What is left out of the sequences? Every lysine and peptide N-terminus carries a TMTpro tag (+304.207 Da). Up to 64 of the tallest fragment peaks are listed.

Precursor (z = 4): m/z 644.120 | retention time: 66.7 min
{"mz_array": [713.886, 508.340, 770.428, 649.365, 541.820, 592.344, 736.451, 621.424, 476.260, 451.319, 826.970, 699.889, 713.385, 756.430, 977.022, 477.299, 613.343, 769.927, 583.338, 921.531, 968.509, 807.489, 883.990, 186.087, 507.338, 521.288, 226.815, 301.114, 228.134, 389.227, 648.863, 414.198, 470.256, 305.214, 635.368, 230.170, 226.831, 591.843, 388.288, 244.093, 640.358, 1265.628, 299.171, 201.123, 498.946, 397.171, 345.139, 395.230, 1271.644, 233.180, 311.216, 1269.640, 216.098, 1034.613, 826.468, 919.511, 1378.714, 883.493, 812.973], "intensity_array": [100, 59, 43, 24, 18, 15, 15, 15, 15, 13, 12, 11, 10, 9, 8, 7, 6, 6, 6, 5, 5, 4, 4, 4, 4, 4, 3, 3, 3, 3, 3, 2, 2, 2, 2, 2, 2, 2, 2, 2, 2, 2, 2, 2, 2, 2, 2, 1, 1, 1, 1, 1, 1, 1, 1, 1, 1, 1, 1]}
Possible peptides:
  TDKETNEILNADLGK, probability 0.99
Elemental formula: C93[13C]21H192N22[15N]6O37 | Theoretical neutral mass: 2572.4530 Da | Cleavages seen: 13 of 14 | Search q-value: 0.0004 | Organism: Bdellovibrio bacteriovorus | Measured neutral mass: 2572.451 Da | Order taken from the database: T1-D2
Fragment matches: internal-NA at 186.087, internal-TN at 216.098, internal-LN at 228.134, internal-NE at 244.093, internal-LNA at 299.171, internal-NAD at 301.114, intact tag at 305.214, y3++ at 311.216, internal-ETN at 345.139, internal-LNAD at 414.198, y1+ at 451.319, b3++ at 477.299, y2+ at 508.340, b2+ at 521.288, b4++ at 541.820, b5-H2O++ at 583.338, b5++ at 592.344, y3+ at 621.424, b6-H2O++ at 640.358, b6++ at 649.365, b7++ at 713.886, y4+ at 736.451, b8++ at 770.428, y5+ at 807.489, b9++ at 826.970, b10++ at 883.990, b11++ at 919.511, y6+ at 921.531, b12-NH3++ at 968.509, b12++ at 977.022, y7+ at 1034.613

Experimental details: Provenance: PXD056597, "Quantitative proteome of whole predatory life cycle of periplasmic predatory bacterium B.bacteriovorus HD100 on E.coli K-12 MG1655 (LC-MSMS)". The specimen is from Bdellovibrio bacteriovorus HD100. The sample: strain: HD100 and K-12 MG1655; material: cell pellet; genotype: wild type; medium: Ca/HEPES buffer. Digestion: trypsin. Instrument used: Orbitrap Fusion Lumos.